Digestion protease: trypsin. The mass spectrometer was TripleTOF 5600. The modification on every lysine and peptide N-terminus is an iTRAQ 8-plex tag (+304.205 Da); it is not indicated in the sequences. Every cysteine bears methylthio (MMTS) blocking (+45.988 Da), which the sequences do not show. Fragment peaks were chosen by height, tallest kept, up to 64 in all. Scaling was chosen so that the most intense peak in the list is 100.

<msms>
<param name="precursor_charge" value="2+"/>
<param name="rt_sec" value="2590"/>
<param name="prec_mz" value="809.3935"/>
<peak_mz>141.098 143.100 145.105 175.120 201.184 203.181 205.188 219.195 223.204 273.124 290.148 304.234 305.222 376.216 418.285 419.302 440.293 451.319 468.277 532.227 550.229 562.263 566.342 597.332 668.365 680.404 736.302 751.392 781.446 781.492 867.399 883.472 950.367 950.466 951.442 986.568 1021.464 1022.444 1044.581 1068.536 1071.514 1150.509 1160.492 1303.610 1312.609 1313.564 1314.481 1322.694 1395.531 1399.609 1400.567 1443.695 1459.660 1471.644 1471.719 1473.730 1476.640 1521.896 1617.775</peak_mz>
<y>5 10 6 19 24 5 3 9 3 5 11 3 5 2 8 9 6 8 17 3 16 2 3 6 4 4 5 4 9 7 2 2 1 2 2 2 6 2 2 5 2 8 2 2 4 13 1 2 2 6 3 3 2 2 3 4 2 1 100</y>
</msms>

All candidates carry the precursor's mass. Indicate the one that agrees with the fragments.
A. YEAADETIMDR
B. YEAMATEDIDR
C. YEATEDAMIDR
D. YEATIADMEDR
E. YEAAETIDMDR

D, YEATIADMEDR.

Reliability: 99%
Fragment assignments: y1 at 175.120; y2-NH3 at 273.124; y2 at 290.148; b1 at 468.277; y4-H2O at 532.227; y4 at 550.229; b3 at 668.365; y6 at 736.302; b4-H2O at 751.392; y9 at 1021.464; b7 at 1068.536; y10 at 1150.509; precursor at 1617.775